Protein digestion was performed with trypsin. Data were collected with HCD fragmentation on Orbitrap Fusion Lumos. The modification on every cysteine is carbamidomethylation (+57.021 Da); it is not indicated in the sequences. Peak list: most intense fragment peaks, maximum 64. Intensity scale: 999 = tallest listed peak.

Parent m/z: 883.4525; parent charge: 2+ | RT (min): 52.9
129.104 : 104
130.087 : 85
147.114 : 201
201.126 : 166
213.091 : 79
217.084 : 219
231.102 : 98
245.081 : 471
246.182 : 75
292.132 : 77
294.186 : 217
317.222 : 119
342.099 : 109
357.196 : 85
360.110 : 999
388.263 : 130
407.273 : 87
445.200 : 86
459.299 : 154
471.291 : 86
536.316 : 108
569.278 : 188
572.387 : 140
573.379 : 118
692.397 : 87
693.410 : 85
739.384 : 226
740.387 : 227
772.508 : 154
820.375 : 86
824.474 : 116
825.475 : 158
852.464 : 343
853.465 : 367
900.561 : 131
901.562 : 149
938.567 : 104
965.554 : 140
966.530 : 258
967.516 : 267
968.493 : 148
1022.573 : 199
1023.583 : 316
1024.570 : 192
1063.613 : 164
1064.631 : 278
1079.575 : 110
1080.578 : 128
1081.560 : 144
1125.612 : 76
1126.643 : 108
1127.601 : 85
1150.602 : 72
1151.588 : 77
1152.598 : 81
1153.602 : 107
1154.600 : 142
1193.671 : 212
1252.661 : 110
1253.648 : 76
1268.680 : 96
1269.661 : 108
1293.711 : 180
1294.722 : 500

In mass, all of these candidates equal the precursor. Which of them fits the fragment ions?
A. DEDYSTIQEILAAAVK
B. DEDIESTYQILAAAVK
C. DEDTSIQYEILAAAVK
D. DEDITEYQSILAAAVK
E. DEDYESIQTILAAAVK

D

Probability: 90%
Peak labels:
- 129.104: y1-H2O
- 130.087: y1-NH3
- 147.114: y1
- 217.084: a2
- 245.081: b2
- 246.182: y2
- 317.222: y3
- 342.099: b3-H2O
- 360.110: b3
- 388.263: y4
- 459.299: y5
- 572.387: y6
- 772.508: y8
- 900.561: y9
- 901.562: y9 isotope
- 1063.613: y10
- 1293.711: y12